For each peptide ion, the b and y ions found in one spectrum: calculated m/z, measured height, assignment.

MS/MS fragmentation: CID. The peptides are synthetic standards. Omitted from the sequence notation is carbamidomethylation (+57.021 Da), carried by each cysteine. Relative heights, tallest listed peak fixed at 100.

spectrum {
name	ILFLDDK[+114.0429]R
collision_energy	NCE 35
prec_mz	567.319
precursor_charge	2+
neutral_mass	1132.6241
M/Z	abundance	Annotation
175.119	2	y1
227.175	30	b2
374.244	28	b3
380.701	1	y5++
417.257	55	y2
454.235	79	y6++
487.328	8	b4
510.777	36	y7++
532.284	20	y3
602.355	8	b5
647.311	59	y4
717.382	29	b6
760.395	52	y5
907.463	100	y6
959.520	4	b7
1020.547	3	y7
}

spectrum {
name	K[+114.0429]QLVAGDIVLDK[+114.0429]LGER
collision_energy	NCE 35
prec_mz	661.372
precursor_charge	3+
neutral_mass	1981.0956
M/Z	abundance	Annotation
242.648	3	b3++
304.162	19	y2
327.700	4	b5++
356.211	15	b6++
358.706	25	y5++
361.183	59	y3
371.204	12	b2
413.725	11	b7++
416.220	17	y6++
470.267	26	b8++
472.762	65	y7++
474.267	57	y4
484.288	18	b3
519.801	29	b9++
522.296	28	y8++
576.343	26	b10++
578.838	24	y9++
583.356	35	b4
633.856	35	b11++
636.351	13	y10++
654.393	3	b5
664.862	9	y11++
700.381	22	y12++
711.415	6	b6
716.405	35	y5
749.915	26	y13++
754.925	42	b12++
806.457	40	y14++
811.467	64	b13++
826.442	53	b7
831.432	100	y6
839.978	29	b14++
870.486	15	y15++
904.499	33	b15++
939.526	52	b8
944.516	75	y7
1038.594	43	b9
1043.584	19	y8
1151.678	12	b10
1156.668	2	y9
1266.705	8	b11
}

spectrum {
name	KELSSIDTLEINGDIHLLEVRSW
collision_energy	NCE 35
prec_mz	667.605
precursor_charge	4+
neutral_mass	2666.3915
M/Z	abundance	Annotation
205.097	7	y1
258.145	2	b2
292.129	4	y2
329.692	2	b6++
338.674	1	y5++
371.229	3	b3
387.206	2	b7++
395.216	2	y6++
423.231	2	y10+++
437.729	7	b8++
448.230	6	y3
451.758	7	y7++
458.261	5	b4
480.253	15	y12+++
494.271	16	b9++
517.947	24	y13+++
520.288	9	y8++
545.293	9	b5
547.299	14	y4
558.793	17	b10++
560.962	5	y14+++
576.830	29	y9++
589.304	14	b16+++
598.656	9	y15+++
615.335	27	b11++
626.998	9	b17+++
632.339	7	y16+++
634.343	7	y10++
658.377	35	b6
676.341	19	y5
700.867	2	b13++
708.376	16	y18+++
719.875	99	y12++
737.387	3	y19+++
740.730	8	b20+++
758.380	6	b14++
766.397	5	y20+++
773.404	8	b7
776.418	84	y13++
789.425	17	y6
792.764	16	b21+++
804.092	4	y21+++
814.923	5	b15++
821.774	29	b22+++
840.939	100	y14++
847.106	4	y22+++
874.452	19	b8
883.452	17	b16++
897.481	9	y15++
902.509	8	y7
939.994	24	b17++
948.005	3	y16++
987.536	9	b9
996.536	4	b18++
1005.518	4	y17++
1039.568	1	y8
1061.057	2	b19++
1062.060	2	y18++
1110.592	1	b20++
1116.578	15	b10
1205.634	2	y21++
1229.662	1	b11
}

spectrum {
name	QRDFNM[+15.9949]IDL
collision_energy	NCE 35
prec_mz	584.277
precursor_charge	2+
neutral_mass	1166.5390
M/Z	abundance	Annotation
247.129	27	y2
285.167	5	b2
360.213	6	y3
400.194	1	b3
404.674	16	b6++
461.216	15	b7++
507.248	5	y4
518.729	100	b8++
547.262	6	b4
621.291	5	y5
661.305	6	b5
808.341	17	b6
883.387	4	y7
921.425	40	b7
1036.452	4	b8
}

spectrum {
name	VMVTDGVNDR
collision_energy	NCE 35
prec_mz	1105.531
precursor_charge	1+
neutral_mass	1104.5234
M/Z	abundance	Annotation
560.279	100	y5
603.281	2	b6
702.349	3	b7
776.353	1	y7
875.422	2	y8
931.419	4	b9
}

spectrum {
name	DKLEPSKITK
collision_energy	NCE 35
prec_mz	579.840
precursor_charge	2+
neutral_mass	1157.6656
M/Z	abundance	Annotation
244.129	7	b2
248.160	7	y2
337.216	1	y6++
357.213	11	b3
361.245	3	y3
401.737	2	y7++
458.279	10	y8++
486.256	32	b4
506.787	6	b9++
522.327	100	y9++
673.424	86	y6
798.436	2	b7
802.467	47	y7
911.520	7	b8
915.551	55	y8
1012.567	8	b9
}

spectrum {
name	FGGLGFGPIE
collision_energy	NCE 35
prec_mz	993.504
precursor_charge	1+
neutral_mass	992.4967
M/Z	abundance	Annotation
358.197	9	y3
375.203	2	b4
415.219	38	y4
432.224	5	b5
562.287	29	y5
579.293	24	b6
619.309	47	y6
636.314	15	b7
732.393	19	y7
733.367	7	b8
789.414	30	y8
846.436	100	y9
}

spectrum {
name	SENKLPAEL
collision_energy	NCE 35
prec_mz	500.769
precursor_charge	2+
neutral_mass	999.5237
M/Z	abundance	Annotation
217.082	17	b2
230.114	12	b4++
261.145	6	y2
331.125	2	b3
332.182	2	y3
370.701	5	b7++
429.234	89	y4
435.222	100	b8++
459.220	26	b4
542.318	13	y5
572.304	64	b5
669.357	3	b6
670.413	7	y6
740.394	22	b7
784.456	49	y7
869.436	37	b8
}